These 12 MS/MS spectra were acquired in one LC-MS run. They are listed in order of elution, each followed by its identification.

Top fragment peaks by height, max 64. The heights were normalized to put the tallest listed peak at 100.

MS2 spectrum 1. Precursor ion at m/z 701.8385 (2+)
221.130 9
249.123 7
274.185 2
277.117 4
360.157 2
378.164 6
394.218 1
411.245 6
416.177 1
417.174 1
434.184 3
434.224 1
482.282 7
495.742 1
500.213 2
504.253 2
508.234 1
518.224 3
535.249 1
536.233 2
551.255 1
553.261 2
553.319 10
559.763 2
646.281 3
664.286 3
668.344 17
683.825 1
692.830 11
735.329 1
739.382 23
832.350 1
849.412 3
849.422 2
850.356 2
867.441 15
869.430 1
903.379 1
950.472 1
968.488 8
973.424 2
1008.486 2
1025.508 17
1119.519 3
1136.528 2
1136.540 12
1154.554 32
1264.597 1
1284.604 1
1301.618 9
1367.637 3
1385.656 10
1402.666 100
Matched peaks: {"274.185": "y2", "411.245": "y3", "482.282": "y4", "553.319": "y5", "668.344": "y6", "739.382": "y7", "867.441": "y8", "434.224": "y8^2+", "968.488": "y9", "1025.508": "y10", "1154.554": "y11", "1301.618": "y12", "249.123": "b2", "378.164": "b3", "536.233": "b5", "664.286": "b6", "735.329": "b7", "850.356": "b8", "394.218": "y3-17", "849.422": "y8-18", "950.472": "y9-18", "1008.486": "y10-17", "504.253": "y10-18^2+", "1136.540": "y11-18", "1284.604": "y12-17", "360.157": "b3-18", "417.174": "b4-18", "518.224": "b5-18", "646.281": "b6-18", "832.350": "b8-18", "903.379": "b9-18", "221.130": "a2", "692.830": "parent-18^2+", "1402.666": "parent", "277.117": "FE internal", "416.177": "EGTQ internal"}
What it could be:
#1 TFEGTQADAAHVR, 99%
Precursor error: -0.9 ppm; Share of listed intensity explained: 89%; Species: Akkermansia muciniphila; Order taken from the database: V12-R13

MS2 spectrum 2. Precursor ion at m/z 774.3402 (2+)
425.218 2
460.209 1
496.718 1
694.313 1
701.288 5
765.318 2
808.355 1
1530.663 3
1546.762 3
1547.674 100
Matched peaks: {"425.218": "y3", "694.313": "b6", "808.355": "b7", "701.288": "b12^2+", "1547.674": "parent"}
What it could be:
#1 KEDSPHNAEDFMK, 90%
Precursor error: -4.1 ppm; Share of listed intensity explained: 91%; Species: Akkermansia muciniphila; Order taken from the database: K1-H6, A8-D10, F11-M12

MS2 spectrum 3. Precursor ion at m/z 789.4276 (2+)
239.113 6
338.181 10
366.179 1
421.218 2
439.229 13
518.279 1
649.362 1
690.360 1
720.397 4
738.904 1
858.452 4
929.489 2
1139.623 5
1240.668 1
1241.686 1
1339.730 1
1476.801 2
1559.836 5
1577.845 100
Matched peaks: {"518.279": "y4", "690.360": "y6", "858.452": "y8", "929.489": "y9", "1139.623": "y11", "1240.668": "y12", "1339.730": "y13", "1476.801": "y14", "738.904": "y14^2+", "239.113": "b2", "338.181": "b3", "439.229": "b4", "649.362": "b6", "720.397": "b7", "421.218": "b4-18", "1577.845": "parent"}
What it could be:
#1 THVTPIAPATAEELK, 99%
Precursor error: -3.4 ppm; Share of listed intensity explained: 95%; Species: Akkermansia muciniphila; Order taken from the database: P5-I6, P8-A9, T10-A11, E12-K15

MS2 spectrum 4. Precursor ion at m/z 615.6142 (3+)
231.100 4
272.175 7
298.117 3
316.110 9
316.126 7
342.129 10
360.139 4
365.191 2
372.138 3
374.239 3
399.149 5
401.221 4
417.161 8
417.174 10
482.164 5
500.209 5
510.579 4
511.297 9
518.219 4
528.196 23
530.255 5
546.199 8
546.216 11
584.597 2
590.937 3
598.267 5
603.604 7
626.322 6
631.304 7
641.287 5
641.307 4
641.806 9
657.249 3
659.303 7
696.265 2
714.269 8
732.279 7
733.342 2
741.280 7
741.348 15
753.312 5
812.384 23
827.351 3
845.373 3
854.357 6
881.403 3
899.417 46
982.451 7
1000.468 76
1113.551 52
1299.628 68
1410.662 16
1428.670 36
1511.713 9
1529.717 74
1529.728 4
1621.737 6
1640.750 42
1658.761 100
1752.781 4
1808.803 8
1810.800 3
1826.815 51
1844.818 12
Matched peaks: {"374.239": "y3", "511.297": "y4", "626.322": "y5", "741.348": "y6", "812.384": "y7", "899.417": "y8", "1000.468": "y9", "1113.551": "y10", "1299.628": "y11", "1428.670": "y12", "1529.728": "y13", "510.579": "y13^3+", "1658.761": "y14", "316.110": "b3", "417.161": "b4", "546.199": "b5", "732.279": "b6", "845.373": "b7", "881.403": "y8-18", "982.451": "y9-18", "641.307": "y11-18^2+", "641.806": "y11-17^2+", "1410.662": "y12-18", "1511.713": "y13-18", "1640.750": "y14-18", "399.149": "b4-18", "528.196": "b5-18", "714.269": "b6-18", "827.351": "b7-18", "1844.818": "parent", "298.117": "EW-18 internal", "316.126": "EW internal", "342.129": "EET-18 internal", "360.139": "EET internal", "365.191": "HNI internal", "417.174": "TEW internal", "482.164": "DDHN internal", "530.255": "TEWI internal", "546.216": "ETEW internal"}
What it could be:
#1 GEETEWITSADDHNIK, 99%
Precursor error: -0.9 ppm; Share of listed intensity explained: 74%; Species: Akkermansia muciniphila; Order taken from the database: G1-E2, N14-K16

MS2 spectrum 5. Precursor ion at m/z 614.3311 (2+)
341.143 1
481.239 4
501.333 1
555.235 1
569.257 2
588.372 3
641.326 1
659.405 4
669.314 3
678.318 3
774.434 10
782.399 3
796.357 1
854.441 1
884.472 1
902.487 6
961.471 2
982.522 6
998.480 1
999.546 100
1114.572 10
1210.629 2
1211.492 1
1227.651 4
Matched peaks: {"501.333": "y5", "588.372": "y6", "659.405": "y7", "774.434": "y8", "902.487": "y9", "999.546": "y10", "1114.572": "y11", "569.257": "b5", "884.472": "y9-18", "982.522": "y10-17", "1227.651": "parent", "341.143": "DPQ internal"}
What it could be:
#1 LDPQDASGILAK, 99%
Precursor error: -2.5 ppm; Share of listed intensity explained: 86%; Species: Akkermansia muciniphila; Order taken from the database: G8-K12

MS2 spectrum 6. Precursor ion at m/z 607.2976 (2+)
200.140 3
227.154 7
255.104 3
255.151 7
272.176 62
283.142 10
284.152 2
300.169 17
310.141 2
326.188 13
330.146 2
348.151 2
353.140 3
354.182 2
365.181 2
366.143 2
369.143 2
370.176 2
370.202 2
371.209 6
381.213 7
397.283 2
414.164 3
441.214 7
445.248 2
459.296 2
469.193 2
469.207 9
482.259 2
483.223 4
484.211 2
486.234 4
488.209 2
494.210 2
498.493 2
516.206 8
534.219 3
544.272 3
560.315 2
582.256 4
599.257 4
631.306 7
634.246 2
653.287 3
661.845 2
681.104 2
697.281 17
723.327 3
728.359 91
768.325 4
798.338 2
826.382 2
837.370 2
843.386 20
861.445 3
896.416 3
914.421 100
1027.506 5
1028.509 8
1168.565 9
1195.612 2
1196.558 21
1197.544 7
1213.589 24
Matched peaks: {"381.213": "y3", "544.272": "y4", "631.306": "y5", "728.359": "y6", "843.386": "y7", "914.421": "y8", "1027.506": "y9", "300.169": "b2", "371.209": "b3", "486.234": "b4", "200.140": "y2-18", "896.416": "y8-18", "272.176": "a2", "1213.589": "parent", "330.146": "PSY-18 internal", "348.151": "PSY internal", "414.164": "SYY internal", "582.256": "PSYYA internal"}
What it could be:
#1 WIADPSYYAK, 99%
Precursor error: -0.7 ppm; Share of listed intensity explained: 65%; Species: Akkermansia muciniphila; Order taken from the database: Y8-K10

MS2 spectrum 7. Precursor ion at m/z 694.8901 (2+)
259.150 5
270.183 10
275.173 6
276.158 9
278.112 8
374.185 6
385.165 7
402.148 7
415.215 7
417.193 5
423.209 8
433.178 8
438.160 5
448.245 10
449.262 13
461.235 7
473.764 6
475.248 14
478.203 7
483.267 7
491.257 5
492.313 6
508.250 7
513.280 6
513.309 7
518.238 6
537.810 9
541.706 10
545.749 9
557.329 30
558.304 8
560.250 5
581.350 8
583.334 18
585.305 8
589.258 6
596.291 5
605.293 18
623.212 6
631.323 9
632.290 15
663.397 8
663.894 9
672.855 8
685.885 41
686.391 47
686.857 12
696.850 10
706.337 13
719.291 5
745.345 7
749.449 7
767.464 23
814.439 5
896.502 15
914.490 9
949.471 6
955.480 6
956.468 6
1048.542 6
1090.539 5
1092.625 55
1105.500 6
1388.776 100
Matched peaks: {"276.158": "y2", "557.329": "y5", "767.464": "y7", "896.502": "y8", "1092.625": "y10", "749.449": "y7-18", "537.810": "y10-18^2+", "605.293": "b6-17", "814.439": "b8-18", "685.885": "parent-18^2+", "1388.776": "parent", "492.313": "PLPAL internal", "686.391": "parent-18^2+ isotope"}
What it could be:
#1 QPAPVEPLPALEK, 90%
Precursor error: -3.9 ppm; Share of listed intensity explained: 48%; Species: Akkermansia muciniphila; Order taken from the database: Q1-A3, P4-V5, P7-L8, P9-L11, E12-K13

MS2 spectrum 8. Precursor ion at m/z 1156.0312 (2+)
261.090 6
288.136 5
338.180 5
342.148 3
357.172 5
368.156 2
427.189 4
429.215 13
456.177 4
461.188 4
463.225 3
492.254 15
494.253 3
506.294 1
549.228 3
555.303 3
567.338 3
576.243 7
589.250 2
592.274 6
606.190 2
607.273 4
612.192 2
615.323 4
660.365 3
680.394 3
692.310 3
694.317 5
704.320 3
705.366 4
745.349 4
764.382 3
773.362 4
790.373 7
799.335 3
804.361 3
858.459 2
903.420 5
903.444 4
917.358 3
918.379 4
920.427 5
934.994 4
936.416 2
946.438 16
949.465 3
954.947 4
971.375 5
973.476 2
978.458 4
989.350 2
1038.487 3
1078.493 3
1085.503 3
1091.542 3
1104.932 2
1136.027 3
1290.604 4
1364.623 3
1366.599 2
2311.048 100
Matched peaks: {"338.180": "y2", "492.254": "y4", "607.273": "y5", "694.317": "y6", "1078.493": "y10", "790.373": "b9", "903.444": "b10", "1364.623": "b15", "954.947": "y19-17^2+", "368.156": "b5-18", "2311.048": "parent"}
What it could be:
#1 AAGGESFAVISDAGMPGVSDPGYR, 90%
Precursor error: -4.7 ppm; Share of listed intensity explained: 44%; Species: Akkermansia muciniphila; Order taken from the database: A1-V9, S11-G14, P16-V18, P21-G22, Y23-R24

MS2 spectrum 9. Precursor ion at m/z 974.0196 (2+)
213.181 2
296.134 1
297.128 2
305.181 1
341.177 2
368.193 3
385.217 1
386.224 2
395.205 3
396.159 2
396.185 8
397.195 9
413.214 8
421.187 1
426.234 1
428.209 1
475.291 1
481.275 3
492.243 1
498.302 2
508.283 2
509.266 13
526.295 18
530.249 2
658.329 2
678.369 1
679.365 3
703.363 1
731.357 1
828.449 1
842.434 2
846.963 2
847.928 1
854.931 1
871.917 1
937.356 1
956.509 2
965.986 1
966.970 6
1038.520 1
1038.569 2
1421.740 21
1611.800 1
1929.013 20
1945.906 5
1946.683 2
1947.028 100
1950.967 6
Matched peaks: {"305.181": "y3", "475.291": "y5", "679.365": "y7", "842.434": "y8", "1038.569": "y10", "1421.740": "y14", "413.214": "b4", "526.295": "b5", "296.134": "b3-18", "395.205": "b4-18", "396.185": "b4-17", "508.283": "b5-18", "509.266": "b5-17", "385.217": "a4", "498.302": "a5", "1947.028": "parent"}
What it could be:
#1 QQGVIPANTPVYFGGLSAK, 90%
Precursor error: -0.8 ppm; Share of listed intensity explained: 68%; Species: Akkermansia muciniphila; Order taken from the database: Q1-V4, P6-T9, P10-V11, F13-G14, G15-L16, S17-K19

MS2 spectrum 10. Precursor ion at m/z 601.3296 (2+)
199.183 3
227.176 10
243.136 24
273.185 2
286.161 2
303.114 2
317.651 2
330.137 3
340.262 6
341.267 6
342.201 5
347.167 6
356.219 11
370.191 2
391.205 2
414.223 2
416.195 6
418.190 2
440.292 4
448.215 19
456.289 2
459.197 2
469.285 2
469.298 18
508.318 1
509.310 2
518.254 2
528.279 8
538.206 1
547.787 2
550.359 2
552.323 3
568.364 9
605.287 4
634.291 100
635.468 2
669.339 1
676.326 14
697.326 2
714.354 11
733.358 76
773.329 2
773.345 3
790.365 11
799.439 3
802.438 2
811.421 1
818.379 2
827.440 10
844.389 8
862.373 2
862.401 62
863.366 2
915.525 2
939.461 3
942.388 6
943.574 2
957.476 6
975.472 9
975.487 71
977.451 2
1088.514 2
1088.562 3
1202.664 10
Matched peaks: {"347.167": "y3", "448.215": "y4", "634.291": "y5", "317.651": "y5^2+", "733.358": "y6", "862.401": "y7", "975.487": "y8", "1088.562": "y9", "227.176": "b2", "340.262": "b3", "469.298": "b4", "568.364": "b5", "330.137": "y3-17", "844.389": "y7-18", "957.476": "y8-18", "550.359": "b5-18", "199.183": "a2", "342.201": "LEV internal", "356.219": "ILE internal", "528.279": "LEVW internal"}
What it could be:
#1 LILEVWTDGR, 99%
Precursor error: -4.7 ppm; Share of listed intensity explained: 70%; Species: Akkermansia muciniphila; Order taken from the database: D8-R10

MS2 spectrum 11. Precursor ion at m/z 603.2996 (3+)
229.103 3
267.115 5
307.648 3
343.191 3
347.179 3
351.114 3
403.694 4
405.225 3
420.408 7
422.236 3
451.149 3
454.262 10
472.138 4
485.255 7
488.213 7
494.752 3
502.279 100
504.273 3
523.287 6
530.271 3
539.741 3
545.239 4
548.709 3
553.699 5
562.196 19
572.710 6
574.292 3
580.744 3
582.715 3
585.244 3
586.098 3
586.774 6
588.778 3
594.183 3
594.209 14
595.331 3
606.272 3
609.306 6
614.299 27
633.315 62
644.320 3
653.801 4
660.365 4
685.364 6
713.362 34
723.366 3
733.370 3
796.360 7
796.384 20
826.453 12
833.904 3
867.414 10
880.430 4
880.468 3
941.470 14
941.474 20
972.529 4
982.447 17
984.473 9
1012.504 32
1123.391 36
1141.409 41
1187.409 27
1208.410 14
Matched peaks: {"405.225": "y3", "502.279": "y4", "633.315": "y5", "796.384": "y6", "867.414": "y7", "982.447": "y8", "454.262": "b4", "614.299": "b5", "307.648": "b5^2+", "713.362": "b6", "826.453": "b7", "941.474": "b8", "1012.504": "b9", "653.801": "b11^2+", "485.255": "y4-17", "685.364": "a6", "488.213": "DLC(cam)V internal"}
What it could be:
#1 KPDLC(cam)VLDAYMPMVR, 99%
Precursor error: -3.4 ppm; Share of listed intensity explained: 54%; Species: Akkermansia muciniphila; Order taken from the database: K1-L4, M13-R15

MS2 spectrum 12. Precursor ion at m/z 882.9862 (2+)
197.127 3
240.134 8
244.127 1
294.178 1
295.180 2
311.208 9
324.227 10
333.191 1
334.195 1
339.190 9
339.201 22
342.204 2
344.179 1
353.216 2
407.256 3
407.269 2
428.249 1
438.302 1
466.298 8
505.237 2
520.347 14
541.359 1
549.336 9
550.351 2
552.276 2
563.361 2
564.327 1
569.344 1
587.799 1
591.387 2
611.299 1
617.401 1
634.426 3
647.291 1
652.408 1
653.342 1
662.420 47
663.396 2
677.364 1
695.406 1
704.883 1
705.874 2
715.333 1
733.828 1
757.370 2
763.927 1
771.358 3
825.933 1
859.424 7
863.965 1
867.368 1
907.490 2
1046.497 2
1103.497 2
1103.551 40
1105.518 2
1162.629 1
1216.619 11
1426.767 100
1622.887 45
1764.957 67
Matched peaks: {"333.191": "y2", "859.424": "y7", "1103.551": "y9", "552.276": "y9^2+", "1216.619": "y10", "1426.767": "y12", "1622.887": "y14", "240.134": "b3", "339.201": "b4", "549.336": "b6", "662.420": "b7", "704.883": "y12-18^2+", "311.208": "a4", "634.426": "a7", "1764.957": "parent", "197.127": "PV internal", "294.178": "PVP internal", "324.227": "PLI internal", "520.347": "PVPLI internal", "617.401": "PVPLIP internal"}
What it could be:
#1 AAPVPLIPFPSQVDWK, 90%
Precursor error: -1.8 ppm; Share of listed intensity explained: 84%; Species: Akkermansia muciniphila; Order taken from the database: P5-L6, P8-F9, P10-D14, W15-K16

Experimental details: The material is from Akkermansia muciniphila ATCC BAA-835. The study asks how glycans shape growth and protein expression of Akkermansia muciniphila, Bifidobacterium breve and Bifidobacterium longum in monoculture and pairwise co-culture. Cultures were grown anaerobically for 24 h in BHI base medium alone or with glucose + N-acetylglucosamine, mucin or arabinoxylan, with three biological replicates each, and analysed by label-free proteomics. Sample conditions: strain: ATCC BAA-835; treatment: monoculture; medium: BHI base medium; material: cell pellet; time: 24 h. The enzyme used for digestion was trypsin. The peptides were measured on timsTOF Pro.